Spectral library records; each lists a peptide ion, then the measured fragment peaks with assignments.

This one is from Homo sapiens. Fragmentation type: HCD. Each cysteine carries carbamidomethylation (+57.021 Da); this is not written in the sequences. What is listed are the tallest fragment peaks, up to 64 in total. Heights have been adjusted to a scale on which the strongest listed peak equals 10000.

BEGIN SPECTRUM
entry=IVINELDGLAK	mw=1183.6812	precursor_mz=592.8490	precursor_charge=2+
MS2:
[120.0811,2263], [129.1025,1907] [y1-18], [130.0863,665] [y1-17], [136.0759,1031], [147.1131,826] [y1], [157.1337,1788] [int. LA-28], [159.0915,1697], [175.1191,382],
[183.1133,505], [185.1295,769] [int. LA], [185.1650,9658] [a2], [193.0972,409], [213.1599,7515] [b2], [218.1501,833] [y2], [221.0842,624], [228.1342,1105] [int. IN],
[235.1081,397], [239.0953,501], [242.1503,354] [int. GLA], [250.9873,678], [277.1180,616], [281.2231,353], [285.0094,1542], [293.6815,518],
[299.0618,793], [326.2446,531] [b3], [355.0702,9639], [357.1763,775] [int. INE], [376.2197,592], [388.2560,1583] [y4], [486.7742,635] [y9(2+)], [496.2592,592],
[503.2831,1203] [y5], [504.2754,760], [537.3154,573], [550.9594,662], [569.3380,381], [586.3563,1637], [595.3225,415], [616.3699,1973] [y6],
[624.3089,946], [625.3008,360], [633.3133,1074], [658.3238,378], [659.3523,457], [704.3442,986], [710.3497,1541], [723.3791,467],
[745.4097,2050] [y7], [768.4277,347], [772.4496,349], [786.4008,367], [786.9031,438], [791.3795,2010], [795.4086,533], [842.4273,536] [y8-17],
[857.4214,540], [859.4529,5376] [y8], [870.4406,439], [902.4079,481], [920.4305,372], [955.5128,593] [y9-17], [972.5366,10000] [y9], [1071.6034,895] [y10]
END SPECTRUM
Confidence: 0.99